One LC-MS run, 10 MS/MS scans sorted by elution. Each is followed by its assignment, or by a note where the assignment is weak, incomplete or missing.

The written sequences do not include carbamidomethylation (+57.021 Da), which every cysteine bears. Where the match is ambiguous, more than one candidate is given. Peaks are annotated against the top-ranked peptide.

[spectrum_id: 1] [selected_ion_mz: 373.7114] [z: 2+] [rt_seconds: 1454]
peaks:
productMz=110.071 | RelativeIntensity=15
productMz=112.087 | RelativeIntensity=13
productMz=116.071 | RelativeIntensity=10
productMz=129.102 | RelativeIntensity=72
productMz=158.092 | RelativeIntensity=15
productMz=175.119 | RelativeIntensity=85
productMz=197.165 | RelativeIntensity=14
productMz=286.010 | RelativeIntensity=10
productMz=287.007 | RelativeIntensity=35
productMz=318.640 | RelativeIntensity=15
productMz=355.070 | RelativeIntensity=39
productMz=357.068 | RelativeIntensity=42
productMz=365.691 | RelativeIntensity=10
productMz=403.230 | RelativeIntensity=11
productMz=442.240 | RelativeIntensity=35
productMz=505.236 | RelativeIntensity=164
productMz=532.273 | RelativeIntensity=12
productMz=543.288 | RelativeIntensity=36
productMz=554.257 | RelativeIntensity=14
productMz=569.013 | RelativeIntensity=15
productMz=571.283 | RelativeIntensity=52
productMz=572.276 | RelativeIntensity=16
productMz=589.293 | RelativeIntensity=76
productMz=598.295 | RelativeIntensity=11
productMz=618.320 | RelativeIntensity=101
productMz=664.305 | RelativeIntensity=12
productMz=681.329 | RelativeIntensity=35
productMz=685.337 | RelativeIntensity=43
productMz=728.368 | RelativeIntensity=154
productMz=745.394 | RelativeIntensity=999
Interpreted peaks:
175.119	y1
505.236	y5
618.320	y6
158.092	y1-NH3
112.087	immonium R-NH3
ID: KISGGER (35%); else KLSGGER (35%)
Leucine and isoleucine cannot be told apart here.

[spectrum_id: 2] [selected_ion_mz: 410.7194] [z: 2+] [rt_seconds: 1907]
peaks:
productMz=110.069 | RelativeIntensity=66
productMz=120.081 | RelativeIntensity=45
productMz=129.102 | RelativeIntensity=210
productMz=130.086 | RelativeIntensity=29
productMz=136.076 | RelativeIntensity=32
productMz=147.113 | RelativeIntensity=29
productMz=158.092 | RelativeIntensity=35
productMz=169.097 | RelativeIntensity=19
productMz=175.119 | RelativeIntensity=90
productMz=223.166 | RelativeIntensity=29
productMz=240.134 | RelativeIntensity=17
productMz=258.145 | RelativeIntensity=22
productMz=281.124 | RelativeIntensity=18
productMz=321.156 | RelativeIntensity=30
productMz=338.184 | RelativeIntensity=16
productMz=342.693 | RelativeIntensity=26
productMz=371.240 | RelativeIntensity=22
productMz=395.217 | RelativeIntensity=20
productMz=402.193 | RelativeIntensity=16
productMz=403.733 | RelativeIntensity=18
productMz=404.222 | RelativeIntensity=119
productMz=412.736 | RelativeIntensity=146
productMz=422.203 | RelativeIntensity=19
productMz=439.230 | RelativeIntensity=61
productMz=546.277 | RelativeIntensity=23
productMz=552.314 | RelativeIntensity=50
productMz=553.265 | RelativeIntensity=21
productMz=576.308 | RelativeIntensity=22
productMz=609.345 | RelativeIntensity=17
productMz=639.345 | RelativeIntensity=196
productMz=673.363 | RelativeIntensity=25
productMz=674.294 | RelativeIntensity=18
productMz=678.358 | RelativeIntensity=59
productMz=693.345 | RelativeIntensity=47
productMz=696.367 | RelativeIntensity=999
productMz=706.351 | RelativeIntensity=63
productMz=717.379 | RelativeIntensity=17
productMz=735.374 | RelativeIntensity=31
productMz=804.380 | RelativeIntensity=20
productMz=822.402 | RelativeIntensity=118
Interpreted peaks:
175.119	y1
576.308	y5
673.363	y6
158.092	y1-NH3
120.081	immonium F
ID: FPTDGKR (60%)

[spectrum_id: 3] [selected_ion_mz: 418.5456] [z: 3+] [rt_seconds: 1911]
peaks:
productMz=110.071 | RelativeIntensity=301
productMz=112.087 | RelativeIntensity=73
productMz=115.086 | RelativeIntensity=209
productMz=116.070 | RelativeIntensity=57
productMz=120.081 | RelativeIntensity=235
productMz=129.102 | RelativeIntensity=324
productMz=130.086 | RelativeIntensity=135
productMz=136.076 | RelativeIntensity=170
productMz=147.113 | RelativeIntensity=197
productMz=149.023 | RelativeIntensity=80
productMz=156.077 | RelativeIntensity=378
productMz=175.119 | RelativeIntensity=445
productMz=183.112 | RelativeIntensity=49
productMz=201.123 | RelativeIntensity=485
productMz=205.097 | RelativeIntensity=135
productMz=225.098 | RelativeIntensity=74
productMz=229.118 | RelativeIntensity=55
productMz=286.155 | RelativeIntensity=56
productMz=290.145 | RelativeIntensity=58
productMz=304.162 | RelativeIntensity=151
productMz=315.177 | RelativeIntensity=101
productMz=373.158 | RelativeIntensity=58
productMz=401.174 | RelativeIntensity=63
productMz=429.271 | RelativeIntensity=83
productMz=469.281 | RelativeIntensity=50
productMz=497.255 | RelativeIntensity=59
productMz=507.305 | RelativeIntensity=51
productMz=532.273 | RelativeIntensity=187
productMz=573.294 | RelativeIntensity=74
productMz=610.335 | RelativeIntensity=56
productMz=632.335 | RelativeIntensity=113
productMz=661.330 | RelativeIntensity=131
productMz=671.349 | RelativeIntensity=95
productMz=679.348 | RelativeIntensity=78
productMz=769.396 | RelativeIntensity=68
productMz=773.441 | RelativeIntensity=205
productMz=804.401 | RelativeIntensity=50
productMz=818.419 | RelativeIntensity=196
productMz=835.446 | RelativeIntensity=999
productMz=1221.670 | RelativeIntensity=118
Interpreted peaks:
147.113	y1
632.335	y6
769.396	y7
229.118	b2
129.102	y1-H2O
130.086	y1-NH3
201.123	a2
110.071	immonium H
ID: DLAANHNGNTVK (90%)
Explained intensity: 26%

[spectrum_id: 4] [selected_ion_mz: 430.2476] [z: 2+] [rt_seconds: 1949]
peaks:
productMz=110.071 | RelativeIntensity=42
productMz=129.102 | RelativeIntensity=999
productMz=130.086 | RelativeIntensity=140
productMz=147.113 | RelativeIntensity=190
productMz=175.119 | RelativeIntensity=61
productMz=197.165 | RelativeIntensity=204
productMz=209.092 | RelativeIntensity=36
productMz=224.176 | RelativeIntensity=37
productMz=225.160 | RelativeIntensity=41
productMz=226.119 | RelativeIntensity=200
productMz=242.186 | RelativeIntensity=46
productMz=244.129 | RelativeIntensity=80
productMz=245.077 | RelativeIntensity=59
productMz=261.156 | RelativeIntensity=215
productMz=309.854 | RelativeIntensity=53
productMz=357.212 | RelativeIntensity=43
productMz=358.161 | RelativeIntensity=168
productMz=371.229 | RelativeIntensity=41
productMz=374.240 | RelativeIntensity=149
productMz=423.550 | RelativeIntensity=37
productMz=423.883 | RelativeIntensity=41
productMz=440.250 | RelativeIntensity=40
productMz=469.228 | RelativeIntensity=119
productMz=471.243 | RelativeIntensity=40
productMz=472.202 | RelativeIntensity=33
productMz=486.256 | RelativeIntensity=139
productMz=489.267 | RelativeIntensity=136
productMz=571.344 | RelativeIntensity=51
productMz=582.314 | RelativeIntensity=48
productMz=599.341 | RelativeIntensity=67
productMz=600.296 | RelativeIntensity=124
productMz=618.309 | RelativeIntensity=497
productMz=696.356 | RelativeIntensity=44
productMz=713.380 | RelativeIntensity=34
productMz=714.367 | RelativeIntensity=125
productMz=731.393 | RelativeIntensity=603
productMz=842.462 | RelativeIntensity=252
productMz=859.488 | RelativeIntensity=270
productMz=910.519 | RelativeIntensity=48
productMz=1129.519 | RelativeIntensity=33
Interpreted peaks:
147.113	y1
261.156	y2
374.240	y3
489.267	y4
618.309	y5
731.393	y6
242.186	b2
371.229	b3
486.256	b4
599.341	b5
713.380	b6
129.102	y1-H2O
130.086	y1-NH3
244.129	y2-NH3
357.212	y3-NH3
600.296	y5-H2O
714.367	y6-NH3
224.176	b2-H2O
225.160	b2-NH3
469.228	b4-NH3
582.314	b5-NH3
696.356	b6-NH3
571.344	a5
859.488	precursor
245.077	int. ED
358.161	int. IED
471.243	int. IEDL
472.202	int. EDLN
ID: KIEDLNK (98%)
Explained intensity: 81%

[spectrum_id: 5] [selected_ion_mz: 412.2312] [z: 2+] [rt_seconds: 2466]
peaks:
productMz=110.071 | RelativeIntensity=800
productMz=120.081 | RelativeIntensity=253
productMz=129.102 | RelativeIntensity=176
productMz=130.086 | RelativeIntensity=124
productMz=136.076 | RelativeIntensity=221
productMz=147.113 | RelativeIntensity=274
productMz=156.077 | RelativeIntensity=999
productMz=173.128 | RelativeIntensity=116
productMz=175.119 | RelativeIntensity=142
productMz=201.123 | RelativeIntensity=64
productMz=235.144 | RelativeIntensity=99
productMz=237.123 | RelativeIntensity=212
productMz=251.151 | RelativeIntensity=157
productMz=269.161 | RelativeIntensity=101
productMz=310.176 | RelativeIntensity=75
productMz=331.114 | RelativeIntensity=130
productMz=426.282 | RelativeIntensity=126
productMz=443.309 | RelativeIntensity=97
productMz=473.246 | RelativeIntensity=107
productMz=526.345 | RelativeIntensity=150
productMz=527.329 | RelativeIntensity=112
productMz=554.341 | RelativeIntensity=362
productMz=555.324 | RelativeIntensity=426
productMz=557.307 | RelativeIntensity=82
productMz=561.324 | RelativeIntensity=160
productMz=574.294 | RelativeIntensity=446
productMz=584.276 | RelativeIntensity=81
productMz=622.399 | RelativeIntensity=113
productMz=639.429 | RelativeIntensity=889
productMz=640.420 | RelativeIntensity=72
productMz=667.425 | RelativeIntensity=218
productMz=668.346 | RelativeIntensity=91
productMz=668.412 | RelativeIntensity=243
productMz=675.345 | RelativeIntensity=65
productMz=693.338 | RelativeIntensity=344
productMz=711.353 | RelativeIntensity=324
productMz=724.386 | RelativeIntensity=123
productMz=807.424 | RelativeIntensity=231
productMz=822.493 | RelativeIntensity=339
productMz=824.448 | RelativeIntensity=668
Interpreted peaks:
147.113	y1
561.324	y5
724.386	y6
129.102	y1-H2O
130.086	y1-NH3
235.144	a2
136.076	immonium Y
ID: VYSVVEK (75%)

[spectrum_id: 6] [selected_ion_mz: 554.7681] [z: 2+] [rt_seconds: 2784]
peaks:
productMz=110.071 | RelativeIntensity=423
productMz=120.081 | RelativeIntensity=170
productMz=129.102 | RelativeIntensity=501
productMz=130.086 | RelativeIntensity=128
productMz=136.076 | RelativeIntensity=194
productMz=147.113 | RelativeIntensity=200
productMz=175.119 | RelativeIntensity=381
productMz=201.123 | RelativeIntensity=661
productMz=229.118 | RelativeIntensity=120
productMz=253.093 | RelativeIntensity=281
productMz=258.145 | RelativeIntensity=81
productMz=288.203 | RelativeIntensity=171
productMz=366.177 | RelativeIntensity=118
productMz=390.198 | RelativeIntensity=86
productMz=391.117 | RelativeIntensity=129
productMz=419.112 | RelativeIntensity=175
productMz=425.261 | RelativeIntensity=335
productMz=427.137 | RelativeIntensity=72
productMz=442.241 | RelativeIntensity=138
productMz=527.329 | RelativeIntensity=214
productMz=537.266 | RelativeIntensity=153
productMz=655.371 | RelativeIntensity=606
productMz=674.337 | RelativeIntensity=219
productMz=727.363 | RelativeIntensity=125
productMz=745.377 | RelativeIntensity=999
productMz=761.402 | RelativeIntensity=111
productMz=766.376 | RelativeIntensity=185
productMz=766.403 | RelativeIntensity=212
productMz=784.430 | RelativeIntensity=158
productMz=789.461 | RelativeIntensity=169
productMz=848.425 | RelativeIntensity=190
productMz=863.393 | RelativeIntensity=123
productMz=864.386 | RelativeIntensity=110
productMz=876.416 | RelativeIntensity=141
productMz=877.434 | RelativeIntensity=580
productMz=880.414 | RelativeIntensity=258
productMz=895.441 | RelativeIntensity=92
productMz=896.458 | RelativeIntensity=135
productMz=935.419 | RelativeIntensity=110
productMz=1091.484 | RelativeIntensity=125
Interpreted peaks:
147.113	y1
390.198	y3
537.266	y4
766.376	y6
880.414	y7
229.118	b2
129.102	y1-H2O
130.086	y1-NH3
258.145	y2-H2O
863.393	y7-NH3
201.123	a2
120.081	immonium F
ID: DLNTQFNEK (95%)
Explained intensity: 28%

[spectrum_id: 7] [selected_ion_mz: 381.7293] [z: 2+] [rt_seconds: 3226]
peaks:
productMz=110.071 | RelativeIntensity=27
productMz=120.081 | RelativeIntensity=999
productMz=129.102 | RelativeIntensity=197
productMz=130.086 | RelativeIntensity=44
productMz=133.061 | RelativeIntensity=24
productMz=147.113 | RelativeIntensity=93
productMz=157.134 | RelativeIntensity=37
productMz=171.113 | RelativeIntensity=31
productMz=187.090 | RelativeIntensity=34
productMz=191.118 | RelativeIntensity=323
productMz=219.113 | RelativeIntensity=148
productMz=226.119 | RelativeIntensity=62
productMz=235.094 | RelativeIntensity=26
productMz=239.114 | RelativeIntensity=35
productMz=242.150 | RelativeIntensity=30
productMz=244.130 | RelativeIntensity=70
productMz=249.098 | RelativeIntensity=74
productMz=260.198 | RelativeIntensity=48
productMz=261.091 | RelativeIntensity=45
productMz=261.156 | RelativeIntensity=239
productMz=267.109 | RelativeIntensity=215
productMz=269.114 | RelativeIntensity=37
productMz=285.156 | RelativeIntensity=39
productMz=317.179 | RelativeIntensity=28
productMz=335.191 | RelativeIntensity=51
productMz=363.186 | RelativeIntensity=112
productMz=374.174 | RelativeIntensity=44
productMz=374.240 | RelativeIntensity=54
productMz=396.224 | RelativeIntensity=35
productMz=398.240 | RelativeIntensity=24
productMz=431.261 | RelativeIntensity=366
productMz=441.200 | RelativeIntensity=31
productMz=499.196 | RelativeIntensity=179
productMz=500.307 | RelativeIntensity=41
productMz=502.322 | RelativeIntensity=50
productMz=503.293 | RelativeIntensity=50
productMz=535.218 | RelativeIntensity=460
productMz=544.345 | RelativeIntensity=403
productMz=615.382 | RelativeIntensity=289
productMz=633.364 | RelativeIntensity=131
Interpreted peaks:
147.113	y1
261.156	y2
374.240	y3
431.261	y4
544.345	y5
615.382	y6
219.113	b2
129.102	y1-H2O
130.086	y1-NH3
244.130	y2-NH3
191.118	a2
171.113	int. IG
242.150	int. AIG
285.156	int. GLN
398.240	int. IGLN
120.081	immonium F
ID: FAIGLNK (95%)
Explained intensity: 64%

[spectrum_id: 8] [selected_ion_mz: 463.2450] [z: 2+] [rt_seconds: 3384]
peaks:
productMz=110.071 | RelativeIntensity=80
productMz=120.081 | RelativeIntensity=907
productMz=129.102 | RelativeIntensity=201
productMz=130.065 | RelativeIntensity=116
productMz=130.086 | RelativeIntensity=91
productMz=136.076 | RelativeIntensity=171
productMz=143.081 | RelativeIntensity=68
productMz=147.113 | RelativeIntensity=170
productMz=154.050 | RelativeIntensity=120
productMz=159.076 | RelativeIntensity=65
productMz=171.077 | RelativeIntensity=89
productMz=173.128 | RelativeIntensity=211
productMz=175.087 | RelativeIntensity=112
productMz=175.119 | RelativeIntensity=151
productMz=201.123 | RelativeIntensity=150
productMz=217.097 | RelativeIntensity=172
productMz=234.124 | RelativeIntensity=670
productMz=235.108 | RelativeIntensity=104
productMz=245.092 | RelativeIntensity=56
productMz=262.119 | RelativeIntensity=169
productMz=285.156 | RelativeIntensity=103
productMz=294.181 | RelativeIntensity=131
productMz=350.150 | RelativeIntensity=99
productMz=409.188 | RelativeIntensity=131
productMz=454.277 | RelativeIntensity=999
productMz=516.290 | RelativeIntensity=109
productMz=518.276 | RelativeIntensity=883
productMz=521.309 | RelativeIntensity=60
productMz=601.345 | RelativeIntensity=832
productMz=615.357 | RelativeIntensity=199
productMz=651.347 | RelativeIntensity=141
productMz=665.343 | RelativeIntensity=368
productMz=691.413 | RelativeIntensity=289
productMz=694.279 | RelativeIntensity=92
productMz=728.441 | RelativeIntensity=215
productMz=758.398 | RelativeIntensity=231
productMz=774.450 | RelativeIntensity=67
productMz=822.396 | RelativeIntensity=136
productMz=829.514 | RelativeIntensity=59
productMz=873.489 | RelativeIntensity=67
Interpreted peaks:
147.113	y1
294.181	y2
521.309	y4
691.413	y6
129.102	y1-H2O
130.086	y1-NH3
774.450	y7-CH4SO
171.077	b2-CH4SO
120.081	immonium F
ID: SM[+15.9949]GINLFK (80%)

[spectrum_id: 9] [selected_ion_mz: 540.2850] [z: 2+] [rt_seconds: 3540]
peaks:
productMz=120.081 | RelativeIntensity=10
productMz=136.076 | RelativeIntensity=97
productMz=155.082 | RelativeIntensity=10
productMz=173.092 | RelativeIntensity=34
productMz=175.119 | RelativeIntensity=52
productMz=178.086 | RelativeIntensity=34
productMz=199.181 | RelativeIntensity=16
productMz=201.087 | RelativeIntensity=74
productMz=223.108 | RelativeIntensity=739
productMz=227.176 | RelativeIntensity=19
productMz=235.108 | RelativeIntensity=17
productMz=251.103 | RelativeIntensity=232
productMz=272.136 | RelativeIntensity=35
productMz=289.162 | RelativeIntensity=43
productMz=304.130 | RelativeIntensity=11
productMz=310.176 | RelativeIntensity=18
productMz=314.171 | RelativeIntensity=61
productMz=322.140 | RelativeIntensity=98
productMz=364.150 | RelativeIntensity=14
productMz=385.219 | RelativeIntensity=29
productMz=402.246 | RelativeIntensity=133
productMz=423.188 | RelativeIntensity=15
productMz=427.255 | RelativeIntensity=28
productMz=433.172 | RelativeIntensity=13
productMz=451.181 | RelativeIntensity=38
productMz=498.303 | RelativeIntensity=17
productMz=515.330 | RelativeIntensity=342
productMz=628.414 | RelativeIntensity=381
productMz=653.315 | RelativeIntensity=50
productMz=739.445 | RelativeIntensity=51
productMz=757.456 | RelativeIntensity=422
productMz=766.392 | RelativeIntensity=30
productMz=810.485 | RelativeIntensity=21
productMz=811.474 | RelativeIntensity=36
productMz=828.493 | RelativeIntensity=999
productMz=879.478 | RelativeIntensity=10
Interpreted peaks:
310.176	y2
653.315	y5
766.392	y6
879.478	y7
201.087	b2
314.171	b3
427.255	b4
173.092	a2
136.076	immonium Y
ID: EALIDDIYK (60%)

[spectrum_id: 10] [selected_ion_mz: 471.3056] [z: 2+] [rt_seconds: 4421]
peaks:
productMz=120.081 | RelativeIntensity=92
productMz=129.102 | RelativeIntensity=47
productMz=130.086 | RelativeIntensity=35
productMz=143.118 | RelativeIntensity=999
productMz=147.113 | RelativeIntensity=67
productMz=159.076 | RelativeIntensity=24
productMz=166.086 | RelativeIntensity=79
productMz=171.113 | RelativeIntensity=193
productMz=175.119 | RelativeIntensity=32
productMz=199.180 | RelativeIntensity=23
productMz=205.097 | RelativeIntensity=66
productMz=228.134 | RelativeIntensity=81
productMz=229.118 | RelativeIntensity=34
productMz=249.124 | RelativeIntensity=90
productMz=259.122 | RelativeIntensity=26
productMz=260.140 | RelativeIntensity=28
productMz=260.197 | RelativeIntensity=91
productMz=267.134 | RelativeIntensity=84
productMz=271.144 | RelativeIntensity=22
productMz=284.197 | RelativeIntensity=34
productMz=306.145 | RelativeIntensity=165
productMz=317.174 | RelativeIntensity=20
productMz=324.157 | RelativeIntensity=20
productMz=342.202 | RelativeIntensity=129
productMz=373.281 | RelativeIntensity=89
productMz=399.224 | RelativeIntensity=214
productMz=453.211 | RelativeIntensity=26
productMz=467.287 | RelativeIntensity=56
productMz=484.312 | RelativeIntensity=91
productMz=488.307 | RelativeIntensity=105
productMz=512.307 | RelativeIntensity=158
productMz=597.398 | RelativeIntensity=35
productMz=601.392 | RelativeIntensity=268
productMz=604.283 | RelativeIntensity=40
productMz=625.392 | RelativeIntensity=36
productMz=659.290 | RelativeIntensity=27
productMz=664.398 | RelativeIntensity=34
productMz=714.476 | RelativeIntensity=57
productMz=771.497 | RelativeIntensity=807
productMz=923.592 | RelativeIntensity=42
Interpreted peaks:
147.113	y1
260.197	y2
373.281	y3
488.307	y4
601.392	y5
714.476	y6
771.497	y7
171.113	b2
228.134	b3
129.102	y1-H2O
130.086	y1-NH3
664.398	b7-H2O
143.118	a2
229.118	int. LD
284.197	int. IGI
342.202	int. ILD
399.224	int. GILD
ID: GIGILDLLK (98%)
Explained intensity: 72%

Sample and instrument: Protease used: trypsin. Data acquired on Orbitrap Exploris 480.